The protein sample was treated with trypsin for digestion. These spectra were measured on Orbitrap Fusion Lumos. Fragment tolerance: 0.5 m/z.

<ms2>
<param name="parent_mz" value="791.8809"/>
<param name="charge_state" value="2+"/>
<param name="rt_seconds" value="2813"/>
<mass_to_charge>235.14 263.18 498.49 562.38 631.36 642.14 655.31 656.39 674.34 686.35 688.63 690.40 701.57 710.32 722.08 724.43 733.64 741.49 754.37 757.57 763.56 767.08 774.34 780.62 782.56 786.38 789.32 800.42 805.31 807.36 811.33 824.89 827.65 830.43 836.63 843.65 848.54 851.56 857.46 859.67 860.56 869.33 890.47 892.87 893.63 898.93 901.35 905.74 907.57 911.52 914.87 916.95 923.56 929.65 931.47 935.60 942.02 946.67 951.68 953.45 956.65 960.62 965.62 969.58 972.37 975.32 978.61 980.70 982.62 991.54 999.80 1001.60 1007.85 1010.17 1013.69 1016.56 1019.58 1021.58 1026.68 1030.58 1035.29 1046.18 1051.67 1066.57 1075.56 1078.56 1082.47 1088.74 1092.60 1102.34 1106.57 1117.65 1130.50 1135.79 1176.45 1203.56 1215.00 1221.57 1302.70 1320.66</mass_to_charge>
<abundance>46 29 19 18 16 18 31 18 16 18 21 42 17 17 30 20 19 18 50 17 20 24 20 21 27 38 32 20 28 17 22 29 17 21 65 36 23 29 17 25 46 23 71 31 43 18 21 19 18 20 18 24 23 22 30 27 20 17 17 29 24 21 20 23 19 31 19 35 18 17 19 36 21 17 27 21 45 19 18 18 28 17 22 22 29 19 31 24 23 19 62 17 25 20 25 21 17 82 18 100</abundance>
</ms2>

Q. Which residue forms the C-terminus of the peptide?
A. Arginine, written R.

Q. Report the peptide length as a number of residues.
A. 14 residues in total.

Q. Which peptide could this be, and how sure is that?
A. YVVDSETVQANMAR (0.99)

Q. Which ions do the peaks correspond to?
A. y5 (562.38), y6 (690.40), y7 (789.32), y8 (890.47), y9 (1019.58), y10 (1106.57), y11 (1221.57), y12 (1320.66), b2 (263.18), b9 (1021.58), b10 (1092.60), y11-H2O (1203.56), y12-H2O (1302.70), b10-NH3 (1075.56), a2 (235.14)

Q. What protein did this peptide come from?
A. Synaptopodin-2 isoform X1 (SYNPO2, A0A6J0SQE1), residues 894 to 907.

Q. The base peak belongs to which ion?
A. The annotation at m/z 1320.66 is y12, which stands for the last 12 residues (VDSETVQANMAR), charge 1+.

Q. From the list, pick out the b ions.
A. b2, b9 and b10.

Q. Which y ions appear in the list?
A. y5, y6, y7, y8, y9, y10, y11 and y12.